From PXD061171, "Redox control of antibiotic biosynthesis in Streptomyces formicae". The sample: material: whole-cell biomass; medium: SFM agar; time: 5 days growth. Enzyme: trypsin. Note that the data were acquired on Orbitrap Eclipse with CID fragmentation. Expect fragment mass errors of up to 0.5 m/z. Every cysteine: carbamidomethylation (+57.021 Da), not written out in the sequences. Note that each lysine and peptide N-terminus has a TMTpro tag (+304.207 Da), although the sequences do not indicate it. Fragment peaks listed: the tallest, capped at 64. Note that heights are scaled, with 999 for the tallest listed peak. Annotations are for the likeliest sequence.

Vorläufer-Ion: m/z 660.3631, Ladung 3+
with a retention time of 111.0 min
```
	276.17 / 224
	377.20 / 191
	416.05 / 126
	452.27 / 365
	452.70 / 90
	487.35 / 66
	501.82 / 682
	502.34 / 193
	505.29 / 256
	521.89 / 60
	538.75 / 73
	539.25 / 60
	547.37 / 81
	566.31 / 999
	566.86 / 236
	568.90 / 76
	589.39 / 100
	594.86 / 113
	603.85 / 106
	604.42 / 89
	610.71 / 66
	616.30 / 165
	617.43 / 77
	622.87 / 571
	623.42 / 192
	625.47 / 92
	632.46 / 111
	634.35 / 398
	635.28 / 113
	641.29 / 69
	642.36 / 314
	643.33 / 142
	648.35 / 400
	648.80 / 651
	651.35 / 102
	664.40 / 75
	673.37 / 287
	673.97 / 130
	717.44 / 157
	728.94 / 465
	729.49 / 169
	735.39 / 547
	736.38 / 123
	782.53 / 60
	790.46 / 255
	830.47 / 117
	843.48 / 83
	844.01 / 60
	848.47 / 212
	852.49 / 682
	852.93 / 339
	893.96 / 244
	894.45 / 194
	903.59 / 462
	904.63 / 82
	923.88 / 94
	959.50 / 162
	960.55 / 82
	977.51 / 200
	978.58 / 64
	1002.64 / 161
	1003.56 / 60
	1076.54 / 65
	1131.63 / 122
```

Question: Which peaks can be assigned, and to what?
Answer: [(276.17, "y2"), (377.20, "y3"), (452.27, "b5++"), (487.35, "y4-H2O"), (501.82, "b6++"), (505.29, "y4"), (538.75, "y9++"), (566.31, "b7++"), (616.30, "y5-H2O"), (617.43, "y5-H2O isotope"), (622.87, "b8++"), (634.35, "y5"), (635.28, "y5 isotope"), (664.40, "b9-H2O++"), (673.37, "b9++"), (728.94, "b10-H2O++"), (735.39, "y6"), (736.38, "y6 isotope"), (790.46, "b4"), (830.47, "y7-H2O"), (843.48, "b12-H2O++"), (848.47, "y7"), (852.49, "b12++"), (893.96, "b13-H2O++"), (903.59, "b5"), (904.63, "b5 isotope"), (959.50, "y8-H2O"), (960.55, "y8-H2O isotope"), (977.51, "y8"), (978.58, "y8 isotope"), (1002.64, "b6"), (1003.56, "b6 isotope"), (1076.54, "y9"), (1131.63, "b7")]

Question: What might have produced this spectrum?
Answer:
- WADLLVELTEQTTR	99%

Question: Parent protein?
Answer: Malto-oligosyltrehalose synthase (KY5_6309c, A0A291QIH6), residues 540 to 553.

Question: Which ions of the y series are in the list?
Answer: y2, y3, y4, y5, y6, y7, y8 and y9.